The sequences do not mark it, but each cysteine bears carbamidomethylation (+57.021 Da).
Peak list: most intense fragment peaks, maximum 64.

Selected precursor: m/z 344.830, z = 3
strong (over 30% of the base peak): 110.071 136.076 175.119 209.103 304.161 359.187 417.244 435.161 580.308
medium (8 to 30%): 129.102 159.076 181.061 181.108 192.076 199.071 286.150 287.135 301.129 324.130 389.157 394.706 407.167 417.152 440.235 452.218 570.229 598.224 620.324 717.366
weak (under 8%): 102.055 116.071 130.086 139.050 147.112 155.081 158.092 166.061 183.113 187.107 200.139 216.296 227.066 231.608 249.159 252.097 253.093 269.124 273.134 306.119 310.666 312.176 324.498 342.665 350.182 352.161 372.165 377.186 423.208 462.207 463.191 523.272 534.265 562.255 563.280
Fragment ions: y1 175.12; y2 304.16; y3 417.24; y4 580.31; y5 717.37; y5(2+) 359.19; y6(2+) 394.71; y7(2+) 452.22; y1-17 158.09; y2-18 286.15; y2-17 287.14; y4-17 563.28; y5-18(2+) 350.18; b2-18 227.07; b4-18 435.16; b5-18 598.22; a1 102.06; internal AH-28 181.11; internal AH 209.10; internal HY-28 273.13; internal HY 301.13; internal DAH 324.13; internal AHY 372.17; imm(H) 110.07; imm(Y) 136.08
Suggested sequence: EDAHYLER, probability 0.99
Modifications: none
Formula: C44H65N13O16
Intensity explained: 68%
Cleavages seen: 7 of 7
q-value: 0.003
Neutral mass: 1031.468 Da
Order taken from the database: none

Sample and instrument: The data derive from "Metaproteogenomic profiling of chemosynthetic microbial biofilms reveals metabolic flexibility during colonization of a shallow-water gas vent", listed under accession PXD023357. Protease: trypsin.